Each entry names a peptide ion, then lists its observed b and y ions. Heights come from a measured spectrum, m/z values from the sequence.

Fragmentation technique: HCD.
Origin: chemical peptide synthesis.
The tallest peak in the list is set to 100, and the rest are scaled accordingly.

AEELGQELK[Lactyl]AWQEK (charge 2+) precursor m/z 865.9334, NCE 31
[
Peak: 147.113 / 15 y1
Peak: 201.087 / 100 b2
Peak: 276.155 / 14 y2
Peak: 330.130 / 80 b3
Peak: 404.214 / 24 y3
Peak: 443.214 / 19 b4
Peak: 487.769 / 2 y7++
Peak: 500.235 / 7 b5
Peak: 552.290 / 1 y8++
Peak: 590.293 / 36 y4
Peak: 628.294 / 11 b6
Peak: 661.330 / 50 y5
Peak: 701.372 / 4 y11++
Peak: 728.359 / 1 b12++
Peak: 757.336 / 6 b7
Peak: 861.446 / 31 y6
Peak: 870.420 / 2 b8
Peak: 974.531 / 28 y7
Peak: 1070.536 / 2 b9
Peak: 1103.573 / 23 y8
Peak: 1141.573 / 2 b10
Peak: 1231.632 / 10 y9
Peak: 1288.653 / 37 y10
Peak: 1327.653 / 1 b11
Peak: 1401.737 / 5 y11
Peak: 1530.780 / 1 y12
]

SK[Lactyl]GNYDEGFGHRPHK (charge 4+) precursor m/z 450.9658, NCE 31
[
Peak: 147.113 / 29 y1
Peak: 173.092 / 1 b3++
Peak: 230.114 / 1 b4++
Peak: 244.474 / 1 y6+++
Peak: 269.166 / 1 y4++
Peak: 284.172 / 11 y2
Peak: 288.155 / 81 b2
Peak: 293.496 / 2 y7+++
Peak: 311.645 / 1 b5++
Peak: 312.503 / 2 y8+++
Peak: 337.696 / 14 y5++
Peak: 345.177 / 25 b3
Peak: 355.518 / 1 y9+++
Peak: 366.207 / 41 y6++
Peak: 369.159 / 2 b6++
Peak: 381.224 / 21 y3
Peak: 393.860 / 1 y10+++
Peak: 439.741 / 37 y7++
Peak: 448.214 / 1 y11+++
Peak: 459.220 / 100 b4
Peak: 468.252 / 95 y8++
Peak: 532.773 / 76 y9++
Peak: 537.326 / 18 y4
Peak: 590.286 / 46 y10++
Peak: 622.283 / 45 b5
Peak: 671.818 / 4 y11++
Peak: 674.385 / 9 y5
Peak: 731.406 / 16 y6
Peak: 737.310 / 14 b6
Peak: 878.474 / 1 y7
Peak: 935.496 / 2 y8
]

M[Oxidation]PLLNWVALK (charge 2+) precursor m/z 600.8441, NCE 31
[
Peak: 147.113 / 100 y1
Peak: 245.095 / 52 b2
Peak: 260.197 / 17 y2
Peak: 331.234 / 21 y3
Peak: 358.180 / 46 b3
Peak: 430.302 / 11 y4
Peak: 527.326 / 30 y9++
Peak: 585.307 / 17 b5
Peak: 616.382 / 37 y5
Peak: 730.425 / 79 y6
Peak: 771.386 / 32 b6
Peak: 843.509 / 25 y7
Peak: 956.593 / 61 y8
Peak: 1053.646 / 38 y9
]